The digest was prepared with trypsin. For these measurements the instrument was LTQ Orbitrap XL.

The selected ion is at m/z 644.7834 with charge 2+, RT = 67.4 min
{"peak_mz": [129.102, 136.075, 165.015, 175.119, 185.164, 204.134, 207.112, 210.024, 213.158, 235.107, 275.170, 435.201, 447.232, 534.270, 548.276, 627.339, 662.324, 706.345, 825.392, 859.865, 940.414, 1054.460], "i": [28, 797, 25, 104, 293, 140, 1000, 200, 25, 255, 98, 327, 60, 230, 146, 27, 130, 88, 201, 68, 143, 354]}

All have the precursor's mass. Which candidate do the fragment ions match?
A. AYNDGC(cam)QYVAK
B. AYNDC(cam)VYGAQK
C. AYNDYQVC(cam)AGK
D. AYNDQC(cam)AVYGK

Candidate C. Matched b and y fragment ions: 4 for A, 5 for B, 9 for C and 5 for D.

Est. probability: 0.99
Annotation:
- y1-H2O+, 129.10
- imm. Y, 136.08
- y2+, 204.13
- a2+, 207.11
- b2+, 235.11
- y3+, 275.17
- y4+, 435.20
- y5+, 534.27
- y6+, 662.32
- y7+, 825.39
- y8+, 940.41
- y9+, 1054.46